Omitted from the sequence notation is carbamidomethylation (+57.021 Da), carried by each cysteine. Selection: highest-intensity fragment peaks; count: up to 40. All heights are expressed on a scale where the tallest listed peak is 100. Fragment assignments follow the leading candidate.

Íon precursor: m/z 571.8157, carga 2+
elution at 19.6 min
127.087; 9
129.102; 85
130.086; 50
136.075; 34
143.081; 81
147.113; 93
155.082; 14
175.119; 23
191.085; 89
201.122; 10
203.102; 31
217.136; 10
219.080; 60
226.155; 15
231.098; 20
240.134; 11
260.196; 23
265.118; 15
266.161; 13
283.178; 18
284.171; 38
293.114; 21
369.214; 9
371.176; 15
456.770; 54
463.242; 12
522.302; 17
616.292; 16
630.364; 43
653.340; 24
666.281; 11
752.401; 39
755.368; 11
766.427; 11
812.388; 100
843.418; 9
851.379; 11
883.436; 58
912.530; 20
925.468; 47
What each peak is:
- y1-H2O, 129.102
- y1-NH3, 130.086
- y1, 147.113
- a2, 203.102
- b2, 231.098
- int(PAA), 240.134
- y2, 260.196
- int(GPK), 283.178
- int(PAAM), 371.176
- y9++, 456.770
- y6, 630.364
- b8, 752.401
- b9, 883.436
- y9, 912.530
Match: TEGPKPAAMIK
How sure: 99%
Theoretical neutral mass: 1141.6165 Da
Share of listed intensity explained: 44%
Bonds covered: 5 of 10
Observed mass: 1141.617 Da

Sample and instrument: Recorded for this sample: organism: Plasmodium falciparum. Proteins were digested with trypsin. Fragmentation method: HCD.